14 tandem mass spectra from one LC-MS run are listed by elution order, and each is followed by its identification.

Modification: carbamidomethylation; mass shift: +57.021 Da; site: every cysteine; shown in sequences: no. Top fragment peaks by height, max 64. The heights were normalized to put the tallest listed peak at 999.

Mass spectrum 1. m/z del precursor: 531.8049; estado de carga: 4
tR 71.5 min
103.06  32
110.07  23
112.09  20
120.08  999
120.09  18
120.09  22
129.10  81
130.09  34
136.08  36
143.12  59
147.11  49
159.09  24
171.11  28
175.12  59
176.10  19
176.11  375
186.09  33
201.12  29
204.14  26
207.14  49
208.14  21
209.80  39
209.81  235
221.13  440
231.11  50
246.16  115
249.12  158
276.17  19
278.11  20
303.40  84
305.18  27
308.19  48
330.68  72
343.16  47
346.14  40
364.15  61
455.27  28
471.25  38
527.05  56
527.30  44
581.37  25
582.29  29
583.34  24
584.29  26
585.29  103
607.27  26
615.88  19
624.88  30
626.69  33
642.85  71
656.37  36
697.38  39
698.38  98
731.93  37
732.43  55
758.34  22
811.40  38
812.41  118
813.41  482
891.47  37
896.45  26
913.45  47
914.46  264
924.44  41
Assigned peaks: imm(R-17) (112.09); y1 (175.12); y2 (246.16); y5^2+ (330.68); b4 (455.27); precursor-17^4+ (527.05); precursor-17^4+ 13C (527.30); b10^2+ (581.37); b5 (583.34); b11-18^2+ (615.88); b11^2+ (624.88); y11^2+ (642.85); b13^2+ (731.93); b13^2+ 13C (732.43); y6-17 (758.34)
First choice: RAVQQVRPILSVDREEAR via the M+2 peak, probable, 90%
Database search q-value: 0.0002
From protein: NADH dehydrogenase [ubiquinone] 1 alpha subcomplex subunit 6 (ND-B14, Q7JZK1)

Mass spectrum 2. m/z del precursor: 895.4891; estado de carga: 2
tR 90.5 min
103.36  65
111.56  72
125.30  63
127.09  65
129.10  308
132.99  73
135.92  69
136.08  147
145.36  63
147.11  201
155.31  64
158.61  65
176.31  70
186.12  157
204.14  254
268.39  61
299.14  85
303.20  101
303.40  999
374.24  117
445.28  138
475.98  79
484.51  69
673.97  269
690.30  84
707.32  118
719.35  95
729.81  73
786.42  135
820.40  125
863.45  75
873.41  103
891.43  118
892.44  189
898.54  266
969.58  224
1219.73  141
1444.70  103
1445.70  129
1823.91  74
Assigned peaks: y1-18 (129.10); y1 (147.11); y2-18 (186.12); y2 (204.14); y3 (303.20); y4 (374.24); y5 (445.28); b6 (707.32); internal PENQHL (719.35); b7 (820.40); b8 (891.43); b8 13C (892.44); y10 (898.54); y11 (969.58); y13 (1219.73)
First choice: TPENQHLAPGSVIAAVGK via the M+1 peak, confident, 99%
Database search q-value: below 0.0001
From protein: asparagine--tRNA ligase (AsnRS-m, Q7JZR5)

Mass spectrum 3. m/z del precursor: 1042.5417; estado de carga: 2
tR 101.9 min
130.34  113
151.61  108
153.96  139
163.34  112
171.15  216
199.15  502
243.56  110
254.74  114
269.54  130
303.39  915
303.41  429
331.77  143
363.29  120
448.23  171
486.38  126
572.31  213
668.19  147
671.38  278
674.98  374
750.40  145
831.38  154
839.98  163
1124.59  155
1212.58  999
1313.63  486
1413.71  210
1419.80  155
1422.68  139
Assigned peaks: a2 (171.15); b2 (199.15); y3 (448.23); b8 (671.38); y7 (831.38); y11 (1212.58); y12 (1313.63)
First choice: VVVTGSGAVTPLGNNGPDSWR via the M+1 peak, probable, 90%
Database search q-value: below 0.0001

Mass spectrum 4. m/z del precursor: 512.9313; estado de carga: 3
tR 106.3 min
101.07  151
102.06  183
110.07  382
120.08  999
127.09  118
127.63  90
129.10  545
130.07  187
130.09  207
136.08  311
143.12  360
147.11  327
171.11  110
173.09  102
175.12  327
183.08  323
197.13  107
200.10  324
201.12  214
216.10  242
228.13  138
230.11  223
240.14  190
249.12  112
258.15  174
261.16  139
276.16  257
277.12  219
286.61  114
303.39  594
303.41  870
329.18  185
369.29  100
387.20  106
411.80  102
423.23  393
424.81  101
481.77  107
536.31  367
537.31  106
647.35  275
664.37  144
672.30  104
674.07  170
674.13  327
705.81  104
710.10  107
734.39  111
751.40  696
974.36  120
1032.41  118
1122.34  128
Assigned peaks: imm(Q) (101.07); imm(E) (102.06); imm(F) (120.08); y1-18 (129.10); y1-17 (130.09); y1 (147.11); b2-17 (183.08); b2 (200.10); y2-18 (258.15); y2 (276.16); internal LSQ (329.18); y3 (423.23); y4 (536.31); y5-17 (647.35); y5 (664.37); b6 (672.30); y6 (751.40)
First choice: AQTQENLSQLFEK via the M+1 peak, confident, 99%
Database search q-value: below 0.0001

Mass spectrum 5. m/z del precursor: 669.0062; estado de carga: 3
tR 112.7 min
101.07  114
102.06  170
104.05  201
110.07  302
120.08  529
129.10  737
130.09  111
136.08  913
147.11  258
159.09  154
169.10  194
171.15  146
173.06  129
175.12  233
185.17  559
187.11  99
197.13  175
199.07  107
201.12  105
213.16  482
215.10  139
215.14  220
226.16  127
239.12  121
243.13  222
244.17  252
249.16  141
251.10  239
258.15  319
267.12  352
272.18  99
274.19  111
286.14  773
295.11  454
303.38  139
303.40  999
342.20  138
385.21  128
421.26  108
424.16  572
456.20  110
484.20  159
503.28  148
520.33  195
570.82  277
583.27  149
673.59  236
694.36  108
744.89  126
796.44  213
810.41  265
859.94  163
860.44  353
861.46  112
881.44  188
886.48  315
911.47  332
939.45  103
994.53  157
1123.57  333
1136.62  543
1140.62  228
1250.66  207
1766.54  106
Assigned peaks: imm(E) (102.06); imm(M) (104.05); imm(H) (110.07); imm(F) (120.08); b2 (173.06); y1 (175.12); a3 (258.15); b3 (286.14); b4 (385.21); y3 (421.26); internal MTHN (484.20); y4 (520.33); y11^2+ (694.36); y12^2+ (744.89); y6 (796.44); y13^2+ (810.41); y14^2+ (859.94); y14^2+ 13C (860.44); y7 (911.47); y9 (1136.62); y10 (1250.66)
First choice: DGLVMTHNPKDFEVVFR via the M+1 peak, confident, 99%
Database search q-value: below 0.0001
From protein: Probable cytochrome P450 12a5, mitochondrial (Cyp12a5, Q9VE01)

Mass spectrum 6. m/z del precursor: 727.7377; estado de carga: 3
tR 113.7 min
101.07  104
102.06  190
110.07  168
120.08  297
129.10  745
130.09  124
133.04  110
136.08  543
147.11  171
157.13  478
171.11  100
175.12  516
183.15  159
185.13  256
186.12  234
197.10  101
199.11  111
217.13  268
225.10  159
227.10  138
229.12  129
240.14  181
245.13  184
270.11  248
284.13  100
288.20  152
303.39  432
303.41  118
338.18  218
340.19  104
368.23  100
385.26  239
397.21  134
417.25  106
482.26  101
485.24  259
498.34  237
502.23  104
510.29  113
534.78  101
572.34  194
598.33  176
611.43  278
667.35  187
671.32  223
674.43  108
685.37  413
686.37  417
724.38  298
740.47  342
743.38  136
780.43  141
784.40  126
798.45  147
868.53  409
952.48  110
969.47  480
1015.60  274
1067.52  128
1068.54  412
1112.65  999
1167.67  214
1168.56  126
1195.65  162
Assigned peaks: imm(Q) (101.07); imm(E) (102.06); imm(F) (120.08); y1 (175.12); b2-17 (197.10); y2 (288.20); y3-17 (368.23); y3 (385.26); b9^2+ (485.24); y4 (498.34); internal PFQE (502.23); b10^2+ (534.78); y5 (611.43); y6 (740.47); y7 (868.53); b9 (969.47); y8 (1015.60); b10 (1068.54); y9 (1112.65)
First choice: GRAPQSEKDVPFQEILPLR via the M+1 peak, confident, 99%
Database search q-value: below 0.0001
From protein: IP05433p (Dmel\CG12848, Q9W114)

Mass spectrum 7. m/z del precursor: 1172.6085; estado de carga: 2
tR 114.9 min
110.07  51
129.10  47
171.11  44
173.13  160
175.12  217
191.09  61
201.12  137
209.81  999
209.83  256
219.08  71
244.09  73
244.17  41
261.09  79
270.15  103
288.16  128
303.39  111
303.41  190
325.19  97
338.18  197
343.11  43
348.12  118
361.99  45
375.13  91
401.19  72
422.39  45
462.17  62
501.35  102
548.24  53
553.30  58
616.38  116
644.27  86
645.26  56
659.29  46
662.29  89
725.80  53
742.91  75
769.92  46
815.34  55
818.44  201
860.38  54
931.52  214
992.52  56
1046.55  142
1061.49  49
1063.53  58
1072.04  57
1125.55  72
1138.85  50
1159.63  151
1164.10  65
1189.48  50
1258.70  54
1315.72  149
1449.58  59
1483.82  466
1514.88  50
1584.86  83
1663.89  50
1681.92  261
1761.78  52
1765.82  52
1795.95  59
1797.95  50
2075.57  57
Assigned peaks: a2 (173.13); y1 (175.12); internal SM-28 (191.09); b2 (201.12); internal SM (219.08); internal EN (244.09); internal ME (261.09); b3-18 (270.15); b3 (288.16); internal PAGV (325.19); internal SME (348.12); internal MEN (375.13); b4-18 (401.19); internal SMEN (462.17); y4 (501.35); b5 (548.24); internal PAGVID (553.30); y5 (616.38); b6-18 (644.27); b6-17 (645.26); b6 (662.29); y7 (818.44); b8 (860.38); y8 (931.52); y9 (1046.55); y20-17^2+ (1063.53); y20^2+ (1072.04); y10 (1159.63); y11 (1258.70); y12 (1315.72); y14 (1483.82); y15 (1584.86); y16-18 (1663.89); y16 (1681.92); y17 (1795.95)
First choice: TVSMENPTPAGVIDISDDVVKR via the M+1 peak, confident, 99%
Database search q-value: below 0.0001
From protein: D.melanogaster coding region cloned by GAL4 enhancer trap line (Chchd3, Q24269)

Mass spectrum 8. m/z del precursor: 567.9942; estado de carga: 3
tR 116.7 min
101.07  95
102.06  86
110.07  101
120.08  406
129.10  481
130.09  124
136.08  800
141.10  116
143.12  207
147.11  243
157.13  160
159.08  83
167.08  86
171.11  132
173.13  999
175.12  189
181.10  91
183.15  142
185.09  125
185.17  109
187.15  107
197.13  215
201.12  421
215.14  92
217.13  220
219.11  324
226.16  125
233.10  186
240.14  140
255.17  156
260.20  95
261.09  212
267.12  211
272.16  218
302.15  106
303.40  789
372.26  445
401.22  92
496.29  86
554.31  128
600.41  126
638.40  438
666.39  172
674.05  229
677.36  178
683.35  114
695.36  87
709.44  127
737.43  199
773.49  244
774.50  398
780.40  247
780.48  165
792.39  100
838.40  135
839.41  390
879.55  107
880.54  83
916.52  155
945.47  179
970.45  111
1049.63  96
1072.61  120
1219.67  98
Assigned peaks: imm(F) (120.08); y1-18 (129.10); y1-17 (130.09); y1 (147.11); a2 (173.13); b2 (201.12); b3 (272.16); internal PFG (302.15); y3 (372.26); internal PFGV (401.22); y8 (916.52); y10 (1072.61); y11 (1219.67)
First choice: TVALPFGVNLTTDPKK via the M+1 peak, probable, 90%
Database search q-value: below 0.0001

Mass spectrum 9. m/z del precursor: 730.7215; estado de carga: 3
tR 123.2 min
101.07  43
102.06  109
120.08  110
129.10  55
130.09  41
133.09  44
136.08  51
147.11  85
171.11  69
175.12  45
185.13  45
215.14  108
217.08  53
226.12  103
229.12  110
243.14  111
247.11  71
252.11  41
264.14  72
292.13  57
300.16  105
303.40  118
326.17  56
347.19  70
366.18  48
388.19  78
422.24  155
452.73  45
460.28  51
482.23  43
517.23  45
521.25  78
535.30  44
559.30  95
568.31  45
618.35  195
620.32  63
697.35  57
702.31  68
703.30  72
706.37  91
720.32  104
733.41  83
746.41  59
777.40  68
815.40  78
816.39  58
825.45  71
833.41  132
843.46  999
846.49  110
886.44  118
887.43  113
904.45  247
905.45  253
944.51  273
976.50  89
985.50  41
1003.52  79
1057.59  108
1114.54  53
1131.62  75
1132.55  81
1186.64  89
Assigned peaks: a1 (101.07); imm(E) (102.06); y1-18 (129.10); y1-17 (130.09); imm(Y) (136.08); y1 (147.11); internal AV (171.11); internal LA (185.13); internal LT (215.14); internal PQ (226.12); internal VE (229.12); internal LE (243.14); a2 (264.14); b2 (292.13); internal LEG (300.16); y3 (347.19); b3-17 (388.19); y8^2+ (422.24); y4 (460.28); b4-17 (517.23); internal PQGTLA (568.31); y6 (618.35); b6-18 (702.31); b6-17 (703.30); b6 (720.32); y7 (746.41); b7-18 (815.40); b7-17 (816.39); y8-18 (825.45); b7 (833.41); y8 (843.46); b8-18 (886.44); b8 (904.45); b8 13C (905.45); y9 (944.51); b9-18 (985.50); b9 (1003.52); y10 (1057.59); b10-18 (1114.54); b10 (1132.55); y11 (1186.64)
First choice: QYLEGELAVELTPQGTLAEK via the M+1 peak, confident, 99%
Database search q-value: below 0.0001

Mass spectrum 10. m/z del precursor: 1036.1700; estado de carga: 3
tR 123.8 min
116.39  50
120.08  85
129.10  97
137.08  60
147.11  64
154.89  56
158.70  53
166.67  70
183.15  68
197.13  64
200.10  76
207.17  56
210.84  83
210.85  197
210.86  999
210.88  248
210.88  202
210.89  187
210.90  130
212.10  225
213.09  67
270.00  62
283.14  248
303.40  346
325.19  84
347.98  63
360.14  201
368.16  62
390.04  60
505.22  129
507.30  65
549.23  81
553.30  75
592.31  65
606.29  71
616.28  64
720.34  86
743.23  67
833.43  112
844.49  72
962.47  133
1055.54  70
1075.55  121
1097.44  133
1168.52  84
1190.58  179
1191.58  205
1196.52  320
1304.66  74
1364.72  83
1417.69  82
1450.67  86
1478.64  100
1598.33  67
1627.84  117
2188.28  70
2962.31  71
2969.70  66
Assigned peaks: y1-18 (129.10); y1 (147.11); b2-18 (213.09); internal PNA (283.14); internal PLN (325.19); b3 (368.16); b4 (505.22); b9^2+ (549.23); internal PLNLD (553.30); y5 (606.29); y6 (720.34); y7 (833.43); y8 (962.47); y9 (1075.55); b9 (1097.44); a10 (1168.52); y10 (1190.58); y10 13C (1191.58); b10 (1196.52); y12 (1417.69); b13 (1478.64); y14 (1627.84)
First choice: ETHHPSMYNVPNAPLNLDIELNMQAEK via the M+1 peak, confident, 98%
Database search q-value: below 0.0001
From protein: Large ribosomal subunit protein uL1m (mRpL1, Q9VHT5)

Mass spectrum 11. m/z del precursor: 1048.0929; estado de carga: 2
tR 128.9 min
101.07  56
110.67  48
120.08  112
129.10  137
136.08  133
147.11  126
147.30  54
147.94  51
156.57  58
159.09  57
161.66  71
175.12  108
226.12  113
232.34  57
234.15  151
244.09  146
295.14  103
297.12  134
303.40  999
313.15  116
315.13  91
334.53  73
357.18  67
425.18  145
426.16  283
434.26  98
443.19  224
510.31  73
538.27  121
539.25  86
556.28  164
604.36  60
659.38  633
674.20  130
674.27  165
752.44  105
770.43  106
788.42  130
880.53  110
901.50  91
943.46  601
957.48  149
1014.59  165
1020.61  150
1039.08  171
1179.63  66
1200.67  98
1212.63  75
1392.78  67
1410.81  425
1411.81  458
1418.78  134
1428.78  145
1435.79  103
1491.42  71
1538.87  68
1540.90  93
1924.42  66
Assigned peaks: a1 (101.07); y1-18 (129.10); y1 (147.11); imm(W) (159.09); internal PQ (226.12); y2 (234.15); internal NE (244.09); internal PQS-18 (295.14); b3-17 (297.12); internal PQS (313.15); internal ANE (315.13); internal NEI (357.18); b4-18 (425.18); b4-17 (426.16); y4 (434.26); b4 (443.19); internal PLWL (510.31); b5-18 (538.27); b5-17 (539.25); b5 (556.28); y6 (659.38); internal PLWLLE (752.44); y7 (788.42); y8 (901.50); y9 (1014.59); precursor-17^2+ (1039.08); y10 (1200.67); y12 (1410.81); y12 13C (1411.81); b12-17 (1418.78)
First choice: QANEIKPLWLLEPQSISK via the M+1 peak, confident, 99%
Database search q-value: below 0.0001
From protein: Heat shock protein 75 kDa, mitochondrial (Trap1, A1Z6L9)

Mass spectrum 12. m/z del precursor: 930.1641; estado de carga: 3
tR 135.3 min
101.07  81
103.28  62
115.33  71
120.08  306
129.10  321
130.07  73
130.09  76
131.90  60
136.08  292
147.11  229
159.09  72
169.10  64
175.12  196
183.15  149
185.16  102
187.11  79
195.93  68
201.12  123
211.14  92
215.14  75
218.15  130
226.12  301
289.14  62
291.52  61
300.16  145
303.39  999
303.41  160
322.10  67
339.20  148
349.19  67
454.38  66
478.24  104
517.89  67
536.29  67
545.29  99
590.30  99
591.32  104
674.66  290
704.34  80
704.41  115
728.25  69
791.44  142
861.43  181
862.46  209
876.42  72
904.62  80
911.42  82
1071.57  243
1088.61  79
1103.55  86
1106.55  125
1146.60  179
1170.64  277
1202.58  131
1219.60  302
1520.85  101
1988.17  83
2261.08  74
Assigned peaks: imm(Q) (101.07); y1-18 (129.10); y1-17 (130.09); y1 (147.11); b3^2+ (159.09); y2-17 (201.12); y2 (218.15); b3-17 (300.16); y3 (349.19); y4 (478.24); b10^2+ (536.29); b5 (545.29); y5 (591.32); y6 (704.41); y7 (791.44); b8 (861.43); y8 (862.46); b10 (1071.57); b22-18^2+ (1146.60); b11 (1170.64); y11-17 (1202.58); y11 (1219.60)
First choice: SKTDLSQTPIVIADVNNEASLLEMAK via the M+1 peak, confident, 98%
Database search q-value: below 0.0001
From protein: RH49330p (Sccpdh2, Q9VG81)

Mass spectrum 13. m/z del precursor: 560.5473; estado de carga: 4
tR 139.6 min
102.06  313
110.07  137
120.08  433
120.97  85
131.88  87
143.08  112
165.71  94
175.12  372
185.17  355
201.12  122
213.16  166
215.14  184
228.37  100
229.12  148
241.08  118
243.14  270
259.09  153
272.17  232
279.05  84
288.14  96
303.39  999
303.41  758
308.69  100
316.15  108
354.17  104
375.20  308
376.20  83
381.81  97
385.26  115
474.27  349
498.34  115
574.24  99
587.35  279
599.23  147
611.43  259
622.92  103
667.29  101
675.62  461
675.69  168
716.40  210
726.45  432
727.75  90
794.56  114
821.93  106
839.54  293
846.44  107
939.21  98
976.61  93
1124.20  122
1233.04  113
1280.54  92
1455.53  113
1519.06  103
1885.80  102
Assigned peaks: a1 (102.06); imm(H) (110.07); y1 (175.12); b2-18 (241.08); b2 (259.09); y2 (272.17); internal ISD (316.15); b3-18 (354.17); y3 (385.26); y4 (498.34); b5 (574.24); y5 (611.43); y6 (726.45); y7 (839.54); y8 (976.61)
First choice: EEISDLLSMENHIDLIIPR via the M+2 peak, confident, 98%
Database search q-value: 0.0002
From protein: Delta-1-pyrroline-5-carboxylate synthase (P5CS, Q9VNW6)

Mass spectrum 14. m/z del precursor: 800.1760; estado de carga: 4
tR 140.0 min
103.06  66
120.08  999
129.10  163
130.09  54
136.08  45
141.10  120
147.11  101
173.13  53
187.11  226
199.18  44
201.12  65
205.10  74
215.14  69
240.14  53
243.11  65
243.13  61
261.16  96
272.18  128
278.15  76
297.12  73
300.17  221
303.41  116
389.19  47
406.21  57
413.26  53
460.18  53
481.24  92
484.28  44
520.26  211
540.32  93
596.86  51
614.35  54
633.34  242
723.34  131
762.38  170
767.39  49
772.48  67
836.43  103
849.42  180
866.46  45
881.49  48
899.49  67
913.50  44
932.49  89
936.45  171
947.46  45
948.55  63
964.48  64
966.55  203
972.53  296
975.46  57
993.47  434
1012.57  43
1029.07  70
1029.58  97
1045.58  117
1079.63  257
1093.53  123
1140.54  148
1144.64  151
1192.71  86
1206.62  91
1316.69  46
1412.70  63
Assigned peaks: imm(F) (120.08); y1-18 (129.10); y1-17 (130.09); y1 (147.11); internal TV-28 (173.13); internal TV (201.12); internal FG (205.10); internal LT (215.14); internal NQ (243.11); internal LE (243.13); a2 (272.18); y2 (278.15); b2 (300.17); y3-17 (389.19); y3 (406.21); b3 (413.26); y4 (520.26); y5 (633.34); y6 (762.38); y7 (849.42); b7 (932.49); y8 (936.45); b17^2+ (972.53); y9-18 (975.46); y9 (993.47); b18^2+ (1029.07); b18^2+ 13C (1029.58); b8 (1045.58); y10 (1140.54); b9 (1144.64); b11 (1316.69)
First choice: LWLEKDFLVGDKLTVADIFGSSEINQMK via the M+1 peak, confident, 99%
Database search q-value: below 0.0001
From protein: Glutathione S transferase T1 (GstT1, Q7K0B6)

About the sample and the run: The analysed material came from Drosophila melanogaster. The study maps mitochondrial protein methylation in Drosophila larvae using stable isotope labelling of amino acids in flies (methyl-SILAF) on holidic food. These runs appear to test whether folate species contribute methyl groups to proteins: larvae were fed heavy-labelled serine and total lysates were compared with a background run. The protein sample was treated with trypsin for digestion. Peptide fragmentation: HCD.